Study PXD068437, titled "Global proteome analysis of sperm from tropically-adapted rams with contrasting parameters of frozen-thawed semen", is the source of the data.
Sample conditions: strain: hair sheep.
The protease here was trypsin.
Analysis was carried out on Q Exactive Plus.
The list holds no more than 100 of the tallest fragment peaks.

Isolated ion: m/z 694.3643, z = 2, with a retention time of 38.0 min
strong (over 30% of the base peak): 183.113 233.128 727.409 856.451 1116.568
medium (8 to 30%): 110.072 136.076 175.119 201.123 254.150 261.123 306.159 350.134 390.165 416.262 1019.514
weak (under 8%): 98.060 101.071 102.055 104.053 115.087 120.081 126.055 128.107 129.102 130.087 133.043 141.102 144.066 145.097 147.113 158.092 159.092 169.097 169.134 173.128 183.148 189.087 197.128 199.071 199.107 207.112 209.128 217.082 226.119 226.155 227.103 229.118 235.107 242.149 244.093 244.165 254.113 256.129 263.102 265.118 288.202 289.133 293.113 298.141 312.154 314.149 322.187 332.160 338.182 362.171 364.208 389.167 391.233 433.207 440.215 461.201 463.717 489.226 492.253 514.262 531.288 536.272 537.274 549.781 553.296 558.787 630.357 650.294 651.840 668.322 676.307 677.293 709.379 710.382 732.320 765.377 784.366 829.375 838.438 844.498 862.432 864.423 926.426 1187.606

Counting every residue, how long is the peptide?
The peptide is 12 residues long.

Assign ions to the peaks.
y6 727.409, b2-H2O 183.113, int(PY-CO) 233.128, y9 1116.568, y7 856.451, int(PY) 261.123, int(PYE) 390.165, y8 1019.514, y3 416.262, y1 175.119, imm Y 136.076, b3-H2O 254.150, b2 201.123, a2 173.128, y9 2+ 558.787, y10 1187.606, int(AP) 169.097, int(AP-CO) 141.102, y7-H2O 838.438, y4 531.288, a3 244.165, int(APYE) 461.201, y5 630.357, y6-NH3 710.382, int(YE) 293.113, y6 2+ 364.208, int(APY) 332.160, y2 288.202, int(YE-CO) 265.118, b5-H2O 514.262, int(PVD) 312.154, int(PVDQ) 440.215, y1-NH3 158.092, imm E 102.055, imm Q 101.071, int(PV-CO) 169.134, int(DQ) 244.093, int(PVDQL) 553.296, int(EP-CO) 199.107, int(TAPY) 433.207, int(PV) 197.128, int(EP) 227.103, int(QL) 242.149, y9-H2O 2+ 549.781

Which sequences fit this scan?
VTAPYEPVDQLR
Certainty: confident